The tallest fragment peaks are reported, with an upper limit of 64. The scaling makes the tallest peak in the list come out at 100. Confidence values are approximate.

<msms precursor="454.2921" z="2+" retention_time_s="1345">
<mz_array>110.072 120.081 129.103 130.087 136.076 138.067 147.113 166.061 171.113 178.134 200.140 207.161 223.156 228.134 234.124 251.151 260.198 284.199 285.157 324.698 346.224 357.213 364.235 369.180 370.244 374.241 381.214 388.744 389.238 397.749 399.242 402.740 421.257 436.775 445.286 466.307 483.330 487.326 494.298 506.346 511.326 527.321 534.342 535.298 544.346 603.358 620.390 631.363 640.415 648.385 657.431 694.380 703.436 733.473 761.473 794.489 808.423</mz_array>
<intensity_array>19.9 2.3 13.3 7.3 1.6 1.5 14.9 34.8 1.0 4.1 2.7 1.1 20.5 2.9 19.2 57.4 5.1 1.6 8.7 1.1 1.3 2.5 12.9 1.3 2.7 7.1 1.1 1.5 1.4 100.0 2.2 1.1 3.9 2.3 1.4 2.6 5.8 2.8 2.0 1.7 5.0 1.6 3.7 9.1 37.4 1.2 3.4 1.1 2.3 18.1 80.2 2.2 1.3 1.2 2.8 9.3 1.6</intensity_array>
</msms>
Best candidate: IHLGINIK (prob. 0.99)
Mods: none
Theoretical neutral mass: 906.5651 Da
Precursor error: +5.0 ppm
Backbone bonds with an ion: 7 of 7
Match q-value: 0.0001
Organism: Methanococcus maripaludis
Stretches of unproven order: none
What each peak is: immonium H at 110.07 | y1-18 at 129.10 | y1-17 at 130.09 | y1 at 147.11 | internal-LG at 171.11 | internal-IN-28 at 200.14 | a2 at 223.16 | internal-IN at 228.13 | b2 at 251.15 | y2 at 260.20 | internal-LGI at 284.20 | internal-GIN at 285.16 | b6(2+) at 324.70 | b3-18 at 346.22 | y3-17 at 357.21 | b3 at 364.24 | y3 at 374.24 | y7-17(2+) at 389.24 | y7(2+) at 397.75 | b4 at 421.26 | precursor-18(2+) at 445.29 | y4 at 487.33 | a5 at 506.35 | y5-17 at 527.32 | b5 at 534.34 | y5 at 544.35 | a6 at 620.39 | b6-17 at 631.36 | b6 at 648.39 | y6 at 657.43 | a7 at 733.47 | b7 at 761.47 | y7 at 794.49

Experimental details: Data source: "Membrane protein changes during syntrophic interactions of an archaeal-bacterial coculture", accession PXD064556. Organisms in this study: Nitratidesulfovibrio vulgaris str. Hildenborough and Methanococcus maripaludis S2. Conditions of this sample: treatment: monoculture; material: whole cells; medium: CCMA medium, anaerobic, 37 °C; time: stationary phase. Proteolytic enzyme: trypsin. The peptide ions were fragmented by HCD; the mass spectrometer was Orbitrap Exploris 480.